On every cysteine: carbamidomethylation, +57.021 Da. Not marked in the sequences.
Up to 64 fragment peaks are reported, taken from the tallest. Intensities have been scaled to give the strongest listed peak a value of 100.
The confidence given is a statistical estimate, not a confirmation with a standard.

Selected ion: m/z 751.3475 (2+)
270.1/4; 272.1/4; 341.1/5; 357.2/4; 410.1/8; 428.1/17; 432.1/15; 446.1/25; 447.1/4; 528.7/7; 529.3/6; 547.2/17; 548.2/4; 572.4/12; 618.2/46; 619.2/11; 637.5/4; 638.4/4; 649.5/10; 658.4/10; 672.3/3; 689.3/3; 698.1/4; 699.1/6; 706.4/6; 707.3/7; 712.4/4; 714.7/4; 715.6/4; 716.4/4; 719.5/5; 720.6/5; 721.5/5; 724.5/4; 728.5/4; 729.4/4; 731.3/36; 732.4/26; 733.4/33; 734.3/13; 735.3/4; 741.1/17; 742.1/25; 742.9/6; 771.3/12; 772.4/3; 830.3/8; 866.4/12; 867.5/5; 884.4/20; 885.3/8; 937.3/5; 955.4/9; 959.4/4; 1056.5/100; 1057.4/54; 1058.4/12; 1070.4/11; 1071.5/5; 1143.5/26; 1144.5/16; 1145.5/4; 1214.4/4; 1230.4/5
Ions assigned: b3-H2O (270.1), y2 (272.1), b4-H2O (341.1), b5-H2O (428.1), y3 (432.1), b5 (446.1), b5 iso1 (447.1), y9 2+ (528.7), y4 (547.2), y4 iso1 (548.2), y10 2+ (572.4), y5 (618.2), y5 iso1 (619.2), y12-H2O 2+ (649.5), y12 2+ (658.4), b7 (672.3), y6 (731.3), prec-H2O 2+ (742.1), b8 (771.3), b8 iso1 (772.4), y7 (830.3), b9-H2O (866.4), b9-H2O iso1 (867.5), b9 (884.4), b9 iso1 (885.3), b10-H2O (937.3), b10 (955.4), y8 (959.4), y9 (1056.5), y9 iso1 (1057.4), b11 (1070.4), b11 iso1 (1071.5), y10 (1143.5), y10 iso1 (1144.5), b12 (1230.4)
Putative peptide: ADTASPEVIADCPR
Estimated confidence: high, 99%
Mods: only the fixed ones
Calculated monoisotopic mass: 1500.6879 Da
Explained intensity: 72%
Bonds covered: 10 of 13
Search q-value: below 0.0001
Observed mass: 1500.680 Da
Order not shown by the fragments: A1-D2, T3-A4, P13-R14

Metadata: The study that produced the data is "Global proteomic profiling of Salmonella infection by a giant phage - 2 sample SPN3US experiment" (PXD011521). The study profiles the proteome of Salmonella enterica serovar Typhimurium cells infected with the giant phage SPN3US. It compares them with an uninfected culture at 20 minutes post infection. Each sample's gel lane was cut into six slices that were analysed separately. The peptides come from proteins digested with trypsin. Spectra from LTQ Orbitrap Velos. Fragment m/z values are accurate only to about 0.5.